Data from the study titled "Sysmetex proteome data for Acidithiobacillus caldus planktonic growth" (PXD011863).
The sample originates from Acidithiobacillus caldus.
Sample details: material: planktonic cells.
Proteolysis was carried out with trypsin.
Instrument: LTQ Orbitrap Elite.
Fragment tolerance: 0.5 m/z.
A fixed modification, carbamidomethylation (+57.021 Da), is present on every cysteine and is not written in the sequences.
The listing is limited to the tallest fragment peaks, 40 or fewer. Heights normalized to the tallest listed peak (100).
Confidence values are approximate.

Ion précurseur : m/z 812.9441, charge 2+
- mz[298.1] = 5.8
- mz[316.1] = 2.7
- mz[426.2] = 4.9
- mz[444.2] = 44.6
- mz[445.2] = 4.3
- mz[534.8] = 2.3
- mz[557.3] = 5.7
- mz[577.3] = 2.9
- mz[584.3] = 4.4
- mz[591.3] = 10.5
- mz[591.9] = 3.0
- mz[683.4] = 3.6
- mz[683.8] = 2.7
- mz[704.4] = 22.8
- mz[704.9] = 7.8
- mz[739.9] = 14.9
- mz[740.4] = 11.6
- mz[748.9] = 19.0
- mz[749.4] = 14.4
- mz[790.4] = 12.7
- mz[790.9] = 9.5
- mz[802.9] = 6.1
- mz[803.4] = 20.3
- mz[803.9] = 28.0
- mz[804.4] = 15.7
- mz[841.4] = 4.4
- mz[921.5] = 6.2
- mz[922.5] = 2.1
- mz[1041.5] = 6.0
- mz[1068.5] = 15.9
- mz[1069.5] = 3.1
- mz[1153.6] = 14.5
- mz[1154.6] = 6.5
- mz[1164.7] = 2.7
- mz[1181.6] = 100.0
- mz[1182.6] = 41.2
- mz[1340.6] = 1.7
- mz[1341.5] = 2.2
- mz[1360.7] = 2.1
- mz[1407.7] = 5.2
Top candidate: KRGLEAEHFIPEAK, probability 0.99
Error: +0.2 ppm
Intensity explained: 74%
Cleavages seen: 8 of 13
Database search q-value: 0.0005
Species: Acidithiobacillus caldus
Order not shown by the fragments: G3-E5, A6-E7, P11-E12, A13-K14
What each peak is:
- mz[298.1] = 5.8 <unassigned>
- mz[316.1] = 2.7 <unassigned>
- mz[426.2] = 4.9 <y4-H2O>
- mz[444.2] = 44.6 <y4>
- mz[445.2] = 4.3 <y4 isotope>
- mz[534.8] = 2.3 <b9++>
- mz[557.3] = 5.7 <y5>
- mz[577.3] = 2.9 <unassigned>
- mz[584.3] = 4.4 <b5>
- mz[591.3] = 10.5 <b10++>
- mz[591.9] = 3.0 <unassigned>
- mz[683.4] = 3.6 <unassigned>
- mz[683.8] = 2.7 <unassigned>
- mz[704.4] = 22.8 <y6>
- mz[704.9] = 7.8 <unassigned>
- mz[739.9] = 14.9 <b13++ or y13-H2O++>
- mz[740.4] = 11.6 <unassigned>
- mz[748.9] = 19.0 <y13++>
- mz[749.4] = 14.4 <unassigned>
- mz[790.4] = 12.7 <unassigned>
- mz[790.9] = 9.5 <unassigned>
- mz[802.9] = 6.1 <unassigned>
- mz[803.4] = 20.3 <unassigned>
- mz[803.9] = 28.0 <prec-H2O++>
- mz[804.4] = 15.7 <unassigned>
- mz[841.4] = 4.4 <y7>
- mz[921.5] = 6.2 <b8>
- mz[922.5] = 2.1 <b8 isotope>
- mz[1041.5] = 6.0 <y9>
- mz[1068.5] = 15.9 <b9>
- mz[1069.5] = 3.1 <b9 isotope>
- mz[1153.6] = 14.5 <a10 or y10-NH3>
- mz[1154.6] = 6.5 <unassigned>
- mz[1164.7] = 2.7 <b10-NH3>
- mz[1181.6] = 100.0 <b10>
- mz[1182.6] = 41.2 <b10 isotope>
- mz[1340.6] = 1.7 <y12>
- mz[1341.5] = 2.2 <unassigned>
- mz[1360.7] = 2.1 <unassigned>
- mz[1407.7] = 5.2 <b12>